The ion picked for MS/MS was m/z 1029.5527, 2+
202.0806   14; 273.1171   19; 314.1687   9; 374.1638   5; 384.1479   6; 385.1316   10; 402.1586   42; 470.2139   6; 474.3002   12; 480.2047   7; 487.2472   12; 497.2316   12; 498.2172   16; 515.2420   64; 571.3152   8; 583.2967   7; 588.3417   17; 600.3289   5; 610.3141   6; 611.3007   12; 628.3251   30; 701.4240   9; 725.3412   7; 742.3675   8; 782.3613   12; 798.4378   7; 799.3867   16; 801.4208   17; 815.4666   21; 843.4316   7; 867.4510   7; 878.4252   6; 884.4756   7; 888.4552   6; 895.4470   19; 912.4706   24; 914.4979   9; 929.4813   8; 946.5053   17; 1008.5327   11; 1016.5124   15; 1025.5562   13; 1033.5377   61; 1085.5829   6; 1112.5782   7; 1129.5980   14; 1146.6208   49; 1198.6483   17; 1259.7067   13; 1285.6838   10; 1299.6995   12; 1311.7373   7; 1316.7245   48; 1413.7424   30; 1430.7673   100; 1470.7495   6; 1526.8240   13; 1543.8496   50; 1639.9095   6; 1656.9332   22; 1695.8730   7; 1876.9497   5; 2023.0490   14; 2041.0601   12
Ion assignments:
- y5, 474.3002
- y6 +N, 588.3417
- y7 +L, 701.4240
- y8 +N, 815.4666
- y9 +M, 946.5053
- y10 +S, 1033.5377
- y11 +L, 1146.6208
- y12 +L, 1259.7067
- y13 +G, 1316.7245
- y14 +N, 1430.7673
- y15 +I, 1543.8496
- y16 +L, 1656.9332
- b2 +SN, 202.0806
- b3 +A, 273.1171
- b4 +E, 402.1586
- b5 +L, 515.2420
- b6 +I, 628.3251
- b7 +N, 742.3675
- b8 +G, 799.3867
- b9 +L, 912.4706
- b10 +L, 1025.5562
- b11 +S, 1112.5782
- b14 +MNL, 1470.7495
- y6-NH3, 571.3152
- y8-NH3, 798.4378
- y9-NH3, 929.4813
- y10-NH3, 1016.5124
- y11-NH3, 1129.5980
- y13-NH3, 1299.6995
- y14-NH3, 1413.7424
- y15-NH3, 1526.8240
- y16-NH3, 1639.9095
- b4-H2O, 384.1479
- b4-NH3, 385.1316
- b5-H2O, 497.2316
- b5-NH3, 498.2172
- b6-H2O, 610.3141
- b6-NH3, 611.3007
- b7-NH3, 725.3412
- b8-NH3, 782.3613
- b9-NH3, 895.4470
- b10-NH3, 1008.5327
- b16-NH3, 1695.8730
- a4, 374.1638
- a5, 487.2472
- a6, 600.3289
- a9, 884.4756
- internal AEL, 314.1687
Rank 1: SNAELINGLLSMNLNKLSGA-[Amidated]
Certainty: high
Chemical formula: C87H152N26O29S
Calculated mass: 2057.0939 Da
Bonds covered: 14 of 19
Protein match: Pigment dispersing factor homolog pdf-1 (pdf-1, G8JYC6)
Residues: 66-85
Taxon: Caenorhabditis elegans
Measured neutral mass: 2057.091 Da

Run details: The analysed material came from Caenorhabditis elegans. The sample: material: whole worms (adult hermaphrodites); time: day 2 of adulthood; medium: liquid culture with E. coli OP50; extract: methanol/water/acetic acid peptide extract, delipidated, size-excluded, C18 desalted. Keep in mind that nobody digested this sample with a protease before measuring it. Instrument used: Q Exactive.